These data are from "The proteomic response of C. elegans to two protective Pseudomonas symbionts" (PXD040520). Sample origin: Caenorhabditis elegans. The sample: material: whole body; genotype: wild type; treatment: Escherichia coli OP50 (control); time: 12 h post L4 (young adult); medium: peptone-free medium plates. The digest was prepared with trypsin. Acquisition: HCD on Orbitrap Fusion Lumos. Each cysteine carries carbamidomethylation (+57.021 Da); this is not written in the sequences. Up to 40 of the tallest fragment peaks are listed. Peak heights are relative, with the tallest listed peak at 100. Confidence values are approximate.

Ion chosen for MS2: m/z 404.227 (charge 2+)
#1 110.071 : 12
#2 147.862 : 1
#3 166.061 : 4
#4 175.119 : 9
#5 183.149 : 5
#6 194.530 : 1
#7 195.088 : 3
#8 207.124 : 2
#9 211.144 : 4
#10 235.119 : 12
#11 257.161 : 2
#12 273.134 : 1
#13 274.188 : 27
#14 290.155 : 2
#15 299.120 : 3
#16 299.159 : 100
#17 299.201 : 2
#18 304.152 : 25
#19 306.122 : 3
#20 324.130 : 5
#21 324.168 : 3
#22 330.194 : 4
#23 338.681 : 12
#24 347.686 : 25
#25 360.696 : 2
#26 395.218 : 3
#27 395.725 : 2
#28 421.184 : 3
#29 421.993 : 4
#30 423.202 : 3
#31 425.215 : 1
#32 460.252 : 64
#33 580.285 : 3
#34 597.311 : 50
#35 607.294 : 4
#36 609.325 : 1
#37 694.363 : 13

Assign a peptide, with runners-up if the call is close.
* LPHGEVR, probability 99%

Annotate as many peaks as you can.
- 110.071: immonium H
- 175.119: y1
- 183.149: a2
- 195.088: int(HG)
- 207.124: int(PH-CO)
- 211.144: b2
- 235.119: int(PH)
- 257.161: y2-NH3
- 274.188: y2
- 290.155: y5-H2O++
- 299.159: y5++
- 306.122: int(HGE-H2O)
- 324.130: int(HGE)
- 330.194: b3-H2O
- 338.681: y6-H2O++
- 347.686: y6++
- 395.218: prec-H2O++
- 421.184: int(PHGE)
- 423.202: int(HGEV)
- 460.252: y4
- 580.285: y5-NH3
- 597.311: y5
- 694.363: y6

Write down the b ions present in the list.
b2.